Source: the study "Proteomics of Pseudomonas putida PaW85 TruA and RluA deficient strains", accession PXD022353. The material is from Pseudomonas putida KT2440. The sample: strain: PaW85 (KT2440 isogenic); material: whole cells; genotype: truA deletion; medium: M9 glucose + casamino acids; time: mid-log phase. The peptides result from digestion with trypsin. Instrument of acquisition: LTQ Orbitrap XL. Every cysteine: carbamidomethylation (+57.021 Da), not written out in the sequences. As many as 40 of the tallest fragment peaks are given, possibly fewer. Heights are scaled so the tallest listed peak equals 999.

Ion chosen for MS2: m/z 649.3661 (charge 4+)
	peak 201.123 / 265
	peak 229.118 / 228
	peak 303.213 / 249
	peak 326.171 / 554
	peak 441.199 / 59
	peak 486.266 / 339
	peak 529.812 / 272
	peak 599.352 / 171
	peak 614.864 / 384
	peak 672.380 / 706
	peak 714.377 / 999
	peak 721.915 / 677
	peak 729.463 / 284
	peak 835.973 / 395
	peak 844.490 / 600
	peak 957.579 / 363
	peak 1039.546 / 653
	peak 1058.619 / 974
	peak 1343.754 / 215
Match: SKGNVLDPLDIVDGITLDALLEKR
Posterior probability: 0.99
Modifications: none
Elemental formula: C114H196N30O38
Precursor mass error: +1.0 ppm
Bond coverage: 13 of 23
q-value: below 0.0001
Protein's organism: Pseudomonas putida
Measured neutral mass: 2593.435 Da
Marked peaks:
201.123	internal LD-CO
229.118	internal LD
303.213	y2
326.171	internal LDP
441.199	internal DPLD
486.266	b5
529.812	y9²⁺
599.352	b6
614.864	y11²⁺
672.380	y12²⁺
714.377	b7
721.915	y13²⁺
729.463	y6
835.973	y15²⁺
844.490	y7
957.579	y8
1039.546	b10
1058.619	y9
1343.754	y12